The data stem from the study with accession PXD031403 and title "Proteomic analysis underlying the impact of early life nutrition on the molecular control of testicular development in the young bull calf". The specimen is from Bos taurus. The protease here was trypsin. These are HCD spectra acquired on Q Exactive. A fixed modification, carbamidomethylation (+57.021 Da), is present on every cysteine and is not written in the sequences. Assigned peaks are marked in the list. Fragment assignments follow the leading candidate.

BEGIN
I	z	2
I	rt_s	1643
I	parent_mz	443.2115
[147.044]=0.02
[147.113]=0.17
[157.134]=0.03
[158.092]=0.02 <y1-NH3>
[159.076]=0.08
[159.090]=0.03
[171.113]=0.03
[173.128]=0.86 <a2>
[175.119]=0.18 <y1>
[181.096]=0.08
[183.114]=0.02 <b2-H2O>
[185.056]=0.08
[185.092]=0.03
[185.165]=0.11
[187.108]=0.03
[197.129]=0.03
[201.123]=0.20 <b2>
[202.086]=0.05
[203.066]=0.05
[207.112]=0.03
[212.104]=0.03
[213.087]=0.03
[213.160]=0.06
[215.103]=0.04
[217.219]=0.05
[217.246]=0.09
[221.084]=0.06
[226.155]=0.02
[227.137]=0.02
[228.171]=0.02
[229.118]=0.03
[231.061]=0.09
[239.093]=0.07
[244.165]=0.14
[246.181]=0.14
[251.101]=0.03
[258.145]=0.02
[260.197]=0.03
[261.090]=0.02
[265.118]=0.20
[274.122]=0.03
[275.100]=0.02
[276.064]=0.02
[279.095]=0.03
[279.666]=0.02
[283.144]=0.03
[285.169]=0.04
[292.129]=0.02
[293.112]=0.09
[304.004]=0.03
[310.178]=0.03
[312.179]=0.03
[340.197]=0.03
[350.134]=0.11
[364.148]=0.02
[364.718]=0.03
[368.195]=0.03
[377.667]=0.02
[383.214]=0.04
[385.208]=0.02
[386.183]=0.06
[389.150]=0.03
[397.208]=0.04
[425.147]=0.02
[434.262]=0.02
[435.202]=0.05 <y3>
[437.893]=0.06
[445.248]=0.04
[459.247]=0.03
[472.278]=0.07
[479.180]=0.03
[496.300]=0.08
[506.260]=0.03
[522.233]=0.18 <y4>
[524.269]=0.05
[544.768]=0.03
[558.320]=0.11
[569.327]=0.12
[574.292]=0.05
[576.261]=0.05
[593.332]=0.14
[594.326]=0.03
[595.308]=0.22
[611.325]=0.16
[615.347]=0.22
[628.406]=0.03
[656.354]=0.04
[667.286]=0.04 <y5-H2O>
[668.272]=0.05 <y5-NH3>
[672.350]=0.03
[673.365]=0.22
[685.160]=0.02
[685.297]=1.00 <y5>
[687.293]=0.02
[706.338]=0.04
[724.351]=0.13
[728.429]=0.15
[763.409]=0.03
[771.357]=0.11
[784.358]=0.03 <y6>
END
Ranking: {"TVYSMER": "firm"}
Calculated monoisotopic mass: 884.4062 Da; Organism: Bos taurus; Precursor neutral mass: 884.408 Da; Residues the ladder does not order: M5-E6